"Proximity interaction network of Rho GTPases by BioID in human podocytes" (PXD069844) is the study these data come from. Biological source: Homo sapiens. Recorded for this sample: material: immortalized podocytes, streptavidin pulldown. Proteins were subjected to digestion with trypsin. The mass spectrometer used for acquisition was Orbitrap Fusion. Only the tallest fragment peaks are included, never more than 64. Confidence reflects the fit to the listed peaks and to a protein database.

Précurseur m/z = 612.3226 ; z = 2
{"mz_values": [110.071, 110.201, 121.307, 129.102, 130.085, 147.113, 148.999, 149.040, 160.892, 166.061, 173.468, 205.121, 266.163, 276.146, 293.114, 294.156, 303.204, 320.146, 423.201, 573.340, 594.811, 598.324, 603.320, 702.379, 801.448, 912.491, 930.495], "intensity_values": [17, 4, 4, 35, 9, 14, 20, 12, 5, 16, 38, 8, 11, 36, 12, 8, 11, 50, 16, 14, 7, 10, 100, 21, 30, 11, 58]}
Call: [Formyl]-HKEVEAAQGVK, good
Mods: formylation on the N-terminus
Calculated mass: 1222.6306 Da
Precursor error: +0.0 ppm
Organism: Homo sapiens
Observed mass: 1222.631 Da
Ions assigned: 110.07 [Imm-H]; 129.10 [y_1-H2O]; 130.09 [y_1-NH3]; 147.11 [y_1]; 166.06 [b_1]; 266.16 [a_2]; 276.15 [b_2-H2O]; 294.16 [b_2]; 303.20 [y_3]; 423.20 [b_3]; 573.34 [y_6]; 603.32 [precursor-H2O^2+]; 702.38 [y_7]; 801.45 [y_8]; 912.49 [y_9-H2O]; 930.50 [y_9]